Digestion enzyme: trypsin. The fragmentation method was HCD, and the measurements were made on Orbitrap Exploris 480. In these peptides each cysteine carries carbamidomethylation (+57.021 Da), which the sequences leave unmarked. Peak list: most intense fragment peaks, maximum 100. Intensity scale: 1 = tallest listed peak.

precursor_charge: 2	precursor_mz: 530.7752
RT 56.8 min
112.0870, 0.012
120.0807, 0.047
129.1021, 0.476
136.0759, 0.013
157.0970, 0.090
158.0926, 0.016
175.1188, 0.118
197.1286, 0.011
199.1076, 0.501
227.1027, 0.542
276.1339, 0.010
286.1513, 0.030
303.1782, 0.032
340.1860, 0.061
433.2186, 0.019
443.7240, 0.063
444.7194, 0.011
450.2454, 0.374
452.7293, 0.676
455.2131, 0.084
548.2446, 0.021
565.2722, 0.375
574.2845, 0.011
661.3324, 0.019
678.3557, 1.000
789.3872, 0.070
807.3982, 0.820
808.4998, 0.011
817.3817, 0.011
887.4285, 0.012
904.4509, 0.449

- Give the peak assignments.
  {"y1": 175.1188, "y2": 303.1782, "y3": 450.2454, "y4": 565.2722, "y5": 678.3557, "y6": 807.3982, "y7": 904.4509, "y7 2+": 452.7293, "b2": 157.0970, "y1-NH3": 158.0926, "y2-NH3": 286.1513, "y3-NH3": 433.2186, "y4-NH3": 548.2446, "y5-NH3": 661.3324, "y6-H2O": 789.3872, "y7-NH3": 887.4285, "y7-H2O 2+": 443.7240, "a2": 129.1021, "internal-VP": 197.1286, "internal-PE-CO": 199.1076, "internal-PE": 227.1027, "internal-FQ": 276.1339, "internal-PEL": 340.1860, "internal-PELD": 455.2131, "immonium R-NH3": 112.0870, "immonium F": 120.0807}

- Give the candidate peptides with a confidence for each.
    GVPELDFQR, secure, 99%

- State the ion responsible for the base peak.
  The peak at m/z 678.3557 is y5: the last 5 residues (LDFQR), charge 1+.

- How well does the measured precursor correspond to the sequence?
  +0.9 ppm, based on a calculated m/z of 530.7747.

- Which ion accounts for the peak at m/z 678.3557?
  That's y5 at m/z 678.3557, in other words the last 5 residues (LDFQR), charge 1+.